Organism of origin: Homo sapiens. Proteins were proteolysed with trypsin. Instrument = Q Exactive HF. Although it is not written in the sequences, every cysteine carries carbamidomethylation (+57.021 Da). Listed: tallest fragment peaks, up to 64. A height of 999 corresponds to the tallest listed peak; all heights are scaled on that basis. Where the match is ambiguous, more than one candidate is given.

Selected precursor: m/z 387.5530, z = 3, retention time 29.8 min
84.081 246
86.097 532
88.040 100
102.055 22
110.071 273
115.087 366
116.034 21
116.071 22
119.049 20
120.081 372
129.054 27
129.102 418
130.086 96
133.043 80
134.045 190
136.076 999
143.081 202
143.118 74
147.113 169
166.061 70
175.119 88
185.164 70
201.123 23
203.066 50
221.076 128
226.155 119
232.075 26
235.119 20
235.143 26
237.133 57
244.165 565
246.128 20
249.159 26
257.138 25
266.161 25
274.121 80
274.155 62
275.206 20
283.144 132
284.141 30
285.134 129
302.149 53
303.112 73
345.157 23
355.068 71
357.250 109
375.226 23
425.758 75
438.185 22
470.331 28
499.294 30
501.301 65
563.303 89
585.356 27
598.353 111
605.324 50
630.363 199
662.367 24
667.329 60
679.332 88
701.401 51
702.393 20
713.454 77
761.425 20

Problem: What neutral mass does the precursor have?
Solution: Multiplying (m/z − 1.00728) by 3 gives a neutral mass of 1159.637 Da.

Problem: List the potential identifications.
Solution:
1. YFHKLN[Deamidated]IPK: 95%

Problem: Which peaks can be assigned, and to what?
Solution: {"imm. K-NH3": 84.08, "imm. L/I": 86.10, "imm. H": 110.07, "imm. F": 120.08, "y1-H2O": 129.10, "y1-NH3": 130.09, "imm. Y": 136.08, "y1": 147.11, "y2-H2O": 226.16, "y2": 244.17, "internal FH-CO": 257.14, "internal HK": 266.16, "a2": 283.14, "internal FH": 285.13, "y3": 357.25, "y7^2": 425.76, "y8^2": 499.29, "y5": 585.36, "y6": 713.45}

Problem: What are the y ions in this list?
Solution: y1, y2, y3, y5, y6, y7 and y8.

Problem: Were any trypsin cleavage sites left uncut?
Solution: The sequence shows 1: after K4.

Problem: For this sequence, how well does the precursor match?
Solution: The error is -1.6 ppm, given a calculated m/z of 387.5536.